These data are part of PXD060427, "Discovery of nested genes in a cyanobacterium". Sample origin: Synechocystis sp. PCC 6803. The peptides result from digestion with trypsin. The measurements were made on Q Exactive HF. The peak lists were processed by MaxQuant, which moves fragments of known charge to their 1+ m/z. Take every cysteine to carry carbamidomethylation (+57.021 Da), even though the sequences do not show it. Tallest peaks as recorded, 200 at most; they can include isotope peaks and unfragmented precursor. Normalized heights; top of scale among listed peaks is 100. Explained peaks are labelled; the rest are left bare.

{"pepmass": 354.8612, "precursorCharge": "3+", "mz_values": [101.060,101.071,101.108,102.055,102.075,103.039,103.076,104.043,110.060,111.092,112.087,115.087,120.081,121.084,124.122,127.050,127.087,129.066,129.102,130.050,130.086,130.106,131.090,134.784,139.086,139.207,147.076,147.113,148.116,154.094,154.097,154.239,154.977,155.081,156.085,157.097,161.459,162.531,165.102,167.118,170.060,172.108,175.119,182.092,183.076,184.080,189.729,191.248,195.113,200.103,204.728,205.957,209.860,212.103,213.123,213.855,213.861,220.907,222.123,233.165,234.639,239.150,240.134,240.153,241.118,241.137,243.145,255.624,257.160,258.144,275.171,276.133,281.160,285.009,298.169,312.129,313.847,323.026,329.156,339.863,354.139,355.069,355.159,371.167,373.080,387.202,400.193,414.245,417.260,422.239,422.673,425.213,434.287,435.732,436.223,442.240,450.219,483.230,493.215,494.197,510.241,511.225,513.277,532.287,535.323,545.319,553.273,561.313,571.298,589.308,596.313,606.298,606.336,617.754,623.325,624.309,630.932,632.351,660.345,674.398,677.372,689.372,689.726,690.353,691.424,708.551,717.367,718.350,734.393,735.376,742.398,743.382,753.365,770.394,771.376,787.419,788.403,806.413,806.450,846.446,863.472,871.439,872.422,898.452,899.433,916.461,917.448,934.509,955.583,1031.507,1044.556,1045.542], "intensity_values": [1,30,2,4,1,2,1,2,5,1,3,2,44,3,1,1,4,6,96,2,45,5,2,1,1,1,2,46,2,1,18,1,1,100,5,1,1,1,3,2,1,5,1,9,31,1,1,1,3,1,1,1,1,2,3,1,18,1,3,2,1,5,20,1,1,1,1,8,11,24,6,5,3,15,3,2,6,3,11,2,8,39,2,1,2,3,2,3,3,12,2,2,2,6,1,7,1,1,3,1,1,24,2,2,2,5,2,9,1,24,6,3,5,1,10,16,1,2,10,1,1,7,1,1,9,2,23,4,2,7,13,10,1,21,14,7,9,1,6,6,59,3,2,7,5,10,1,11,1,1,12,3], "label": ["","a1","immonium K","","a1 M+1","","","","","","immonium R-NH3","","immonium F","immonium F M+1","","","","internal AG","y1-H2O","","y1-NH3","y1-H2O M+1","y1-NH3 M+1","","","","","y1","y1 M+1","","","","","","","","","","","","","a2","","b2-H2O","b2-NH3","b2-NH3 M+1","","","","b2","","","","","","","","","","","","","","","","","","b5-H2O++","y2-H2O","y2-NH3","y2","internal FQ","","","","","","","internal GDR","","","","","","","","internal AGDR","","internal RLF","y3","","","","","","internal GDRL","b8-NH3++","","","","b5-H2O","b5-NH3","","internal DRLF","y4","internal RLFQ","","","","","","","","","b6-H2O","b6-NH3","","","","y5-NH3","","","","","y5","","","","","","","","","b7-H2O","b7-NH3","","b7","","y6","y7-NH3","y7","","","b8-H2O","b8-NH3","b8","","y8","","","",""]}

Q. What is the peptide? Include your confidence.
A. QAGDRLFQK (confidence 99%)

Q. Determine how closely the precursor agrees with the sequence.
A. The theoretical value, m/z 354.8612, yields a relative error of 0.0 ppm.

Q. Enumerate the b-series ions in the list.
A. b2, b7 and b8.

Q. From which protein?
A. Allophycocyanin alpha chain (apcA, Q01951), residues 53 to 61.